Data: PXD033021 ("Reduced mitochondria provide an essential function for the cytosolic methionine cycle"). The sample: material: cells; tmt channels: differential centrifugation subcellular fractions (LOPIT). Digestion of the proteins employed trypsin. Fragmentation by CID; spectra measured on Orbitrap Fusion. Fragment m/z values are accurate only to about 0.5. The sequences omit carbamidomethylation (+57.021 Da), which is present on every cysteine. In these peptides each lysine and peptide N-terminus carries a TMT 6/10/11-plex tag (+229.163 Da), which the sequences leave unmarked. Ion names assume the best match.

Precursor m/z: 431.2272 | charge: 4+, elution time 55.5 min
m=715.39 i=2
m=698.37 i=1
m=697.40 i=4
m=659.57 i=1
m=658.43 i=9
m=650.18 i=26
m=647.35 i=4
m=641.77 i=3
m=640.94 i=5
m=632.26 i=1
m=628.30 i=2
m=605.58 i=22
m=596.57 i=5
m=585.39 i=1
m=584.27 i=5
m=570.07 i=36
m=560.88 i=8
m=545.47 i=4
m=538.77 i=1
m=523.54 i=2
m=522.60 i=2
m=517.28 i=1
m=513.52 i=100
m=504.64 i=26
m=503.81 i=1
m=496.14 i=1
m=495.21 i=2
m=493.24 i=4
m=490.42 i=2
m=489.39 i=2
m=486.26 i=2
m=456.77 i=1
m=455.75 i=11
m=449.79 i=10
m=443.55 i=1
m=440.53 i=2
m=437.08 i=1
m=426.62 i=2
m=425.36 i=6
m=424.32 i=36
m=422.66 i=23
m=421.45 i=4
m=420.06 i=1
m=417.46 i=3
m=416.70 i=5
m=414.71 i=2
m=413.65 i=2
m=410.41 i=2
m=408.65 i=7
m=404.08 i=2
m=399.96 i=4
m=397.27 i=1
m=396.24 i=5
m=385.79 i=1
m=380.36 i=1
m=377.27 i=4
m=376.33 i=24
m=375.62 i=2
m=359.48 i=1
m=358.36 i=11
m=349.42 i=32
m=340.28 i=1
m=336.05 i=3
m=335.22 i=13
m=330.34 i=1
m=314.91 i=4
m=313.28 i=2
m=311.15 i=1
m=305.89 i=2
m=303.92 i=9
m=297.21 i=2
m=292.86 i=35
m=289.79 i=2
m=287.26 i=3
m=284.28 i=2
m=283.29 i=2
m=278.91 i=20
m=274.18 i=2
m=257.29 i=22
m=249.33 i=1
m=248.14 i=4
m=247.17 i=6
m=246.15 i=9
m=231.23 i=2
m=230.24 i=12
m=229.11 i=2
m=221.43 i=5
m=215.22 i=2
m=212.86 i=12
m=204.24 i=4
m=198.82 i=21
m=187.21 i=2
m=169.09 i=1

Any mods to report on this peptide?
No modification to report.

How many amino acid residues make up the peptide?
10 residues in total.

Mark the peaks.
376.33: y1
257.29: y2++
715.39: y4
570.07: y7++
650.18: y8++
287.26: b1
424.32: b2
212.86: b2++
584.27: b3
292.86: b3++
349.42: b4++
605.58: b8++
449.79: b9+++
560.88: y7-H2O++
396.24: a2
358.36: y1-H2O or y4++
504.64: b6++ or y6-H2O++
513.52: y2 or y6++
377.27: y1 iso1
425.36: b2 iso1
585.39: b3 iso1

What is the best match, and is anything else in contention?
{"GHCLYFSDHK": 0.99}